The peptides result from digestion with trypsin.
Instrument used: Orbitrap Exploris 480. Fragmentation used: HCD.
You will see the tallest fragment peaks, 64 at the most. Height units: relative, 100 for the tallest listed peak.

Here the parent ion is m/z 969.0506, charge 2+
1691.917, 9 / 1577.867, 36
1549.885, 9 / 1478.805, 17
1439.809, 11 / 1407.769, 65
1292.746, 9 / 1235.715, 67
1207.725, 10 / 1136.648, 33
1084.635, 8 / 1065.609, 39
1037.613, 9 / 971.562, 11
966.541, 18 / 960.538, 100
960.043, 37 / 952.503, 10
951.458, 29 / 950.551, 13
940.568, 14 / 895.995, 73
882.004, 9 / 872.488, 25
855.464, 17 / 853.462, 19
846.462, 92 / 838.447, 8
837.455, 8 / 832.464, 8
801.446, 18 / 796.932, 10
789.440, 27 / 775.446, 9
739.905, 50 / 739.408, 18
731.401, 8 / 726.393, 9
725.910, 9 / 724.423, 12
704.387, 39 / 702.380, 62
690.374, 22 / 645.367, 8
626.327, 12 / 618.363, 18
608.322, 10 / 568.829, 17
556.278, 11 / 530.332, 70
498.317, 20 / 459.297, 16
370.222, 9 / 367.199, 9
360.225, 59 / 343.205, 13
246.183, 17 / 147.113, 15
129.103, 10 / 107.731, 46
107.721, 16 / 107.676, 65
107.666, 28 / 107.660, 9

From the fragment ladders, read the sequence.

Since the precursor at m/z 969.0506 has charge 2+, its neutral mass is 1936.087 Da.

y-ion series, C-terminus onward, starting at 19.018 (water plus a proton):
y1 147.113: +128.095 = K
y2 246.183: +99.070 = V
y3 360.225: +114.042 = N
y4 459.297: +99.072 = V
y5 530.332: +71.035 = A
y6 645.367: +115.035 = D
y7 702.380: +57.013 = G
y8 801.446: +99.066 = V
y9 872.488: +71.042 = A
y10 971.562: +99.074 = V
y11 1084.635: +113.073 = L/I
Whole peptide (MH+) minus the last y ion: 852.46 = an unassigned stretch

With a proton (1.007) as the starting point, the b ladder from the N-terminus reads:
b(n) 370.222: +369.215 = an unassigned stretch
b(n) 498.317: +128.095 = K
b(n) 853.462: +355.145 = an unassigned stretch
b(n) 966.541: +113.079 = L/I
b(n) 1065.609: +99.068 = V
b(n) 1136.648: +71.039 = A
b(n) 1235.715: +99.067 = V
b(n) 1292.746: +57.031 = G
b(n) 1407.769: +115.023 = D
b(n) 1478.805: +71.036 = A
b(n) 1577.867: +99.062 = V
b(n) 1691.917: +114.050 = N
Last b -> MH+ - H2O (whole peptide): 227.17 = a gap that fits K + V (order open)

From these steps alone: {369.215}K{355.145}LVAVGDAVNVK. Each L may be isoleucine.

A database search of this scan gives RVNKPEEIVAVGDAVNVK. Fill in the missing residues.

369.215 Da is RVN, whose residues add up to 369.212.
355.145 Da is PEE, whose residues add up to 355.138.
Its calculated mass is 1936.074 Da, and the precursor gives 1936.087.

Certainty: near certain, 99%
Annotation:
129.103	y1-H2O
147.113	y1
246.183	y2
360.225	y3
370.222	b3
459.297	y4
498.317	b4
530.332	y5
568.829	b10++
618.363	b11++
645.367	y6
702.380	y7
704.387	b13++
731.401	b14-NH3++
739.905	b14++
775.446	y15-H2O++
789.440	b15++
801.446	y8
832.464	y16-H2O++
837.455	b16-H2O++
846.462	b16++
853.462	b7
855.464	y9-NH3
872.488	y9
882.004	y17-H2O++
895.995	b17++
960.043	prec-H2O++
960.538	prec-NH3++
966.541	b8
971.562	y10
1037.613	a9
1065.609	b9
1084.635	y11
1136.648	b10
1207.725	a11
1235.715	b11
1292.746	b12
1407.769	b13
1478.805	b14
1549.885	a15
1577.867	b15
1691.917	b16